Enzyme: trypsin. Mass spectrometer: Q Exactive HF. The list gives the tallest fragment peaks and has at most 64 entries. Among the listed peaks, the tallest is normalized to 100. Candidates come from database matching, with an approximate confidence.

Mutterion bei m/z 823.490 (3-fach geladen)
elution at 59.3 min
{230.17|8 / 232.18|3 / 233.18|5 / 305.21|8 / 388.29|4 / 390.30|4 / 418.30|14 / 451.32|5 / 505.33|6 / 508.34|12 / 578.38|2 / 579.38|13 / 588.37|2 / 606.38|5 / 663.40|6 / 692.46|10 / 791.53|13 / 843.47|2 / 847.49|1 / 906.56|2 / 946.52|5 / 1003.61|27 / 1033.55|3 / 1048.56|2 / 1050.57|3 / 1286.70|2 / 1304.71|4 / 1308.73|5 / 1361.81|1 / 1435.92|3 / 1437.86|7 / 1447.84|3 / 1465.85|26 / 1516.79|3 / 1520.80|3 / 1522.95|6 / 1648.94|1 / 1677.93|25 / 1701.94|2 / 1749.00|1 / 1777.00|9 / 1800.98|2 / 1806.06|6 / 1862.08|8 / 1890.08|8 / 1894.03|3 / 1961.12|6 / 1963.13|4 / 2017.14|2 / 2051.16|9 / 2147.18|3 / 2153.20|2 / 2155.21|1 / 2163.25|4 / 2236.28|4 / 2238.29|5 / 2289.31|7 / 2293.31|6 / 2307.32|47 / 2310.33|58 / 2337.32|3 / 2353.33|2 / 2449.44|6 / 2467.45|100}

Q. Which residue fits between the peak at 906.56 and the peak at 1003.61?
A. Difference 97.05, in line with proline (P) (residue mass 97.05).

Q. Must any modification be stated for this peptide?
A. Yes, it carries a TMTpro tag on the N-terminus, a TMTpro tag on K9 and a TMTpro tag on K16.

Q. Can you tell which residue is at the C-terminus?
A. Lysine, written K.

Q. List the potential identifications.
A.
1) [TMTpro]-LSTGPGESK[TMTpro]PDVLAGK[TMTpro]	confident

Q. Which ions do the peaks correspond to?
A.
- 451.32: y(1)
- 508.34: y(2)
- 579.38: y(3)
- 692.46: y(4)
- 791.53: y(5)
- 906.56: y(6)
- 1003.61: y(7)
- 1435.92: y(8)
- 1522.95: y(9)
- 1806.06: y(12)
- 2051.16: y(15)
- 418.30: b(1)
- 505.33: b(2)
- 606.38: b(3)
- 663.40: b(4)
- 946.52: b(7)
- 1033.55: b(8)
- 1465.85: b(9)
- 1677.93: b(11)
- 1777.00: b(12)
- 1890.08: b(13)
- 1961.12: b(14)
- 588.37: b(3)-H2O
- 1447.84: b(9)-H2O
- 390.30: a(1)
- 578.38: a(3)
- 1437.86: a(9)
- 1749.00: a(12)
- 1862.08: a(13)
- 305.21: tag ion

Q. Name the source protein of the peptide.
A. E3 ubiquitin-protein ligase HACE1 (Hace1, D3ZBM7), residues 419 to 434; it is shared, with other genes numbering 1.

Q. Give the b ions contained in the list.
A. b1, b2, b3, b4, b7, b8, b9, b11, b12, b13 and b14.

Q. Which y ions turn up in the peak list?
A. y1, y2, y3, y4, y5, y6, y7, y8, y9, y12 and y15.

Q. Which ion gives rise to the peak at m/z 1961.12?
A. m/z 1961.12 is labelled b(14), which refers to the first 14 residues (LSTGPGESKPDVLA), charge 1+.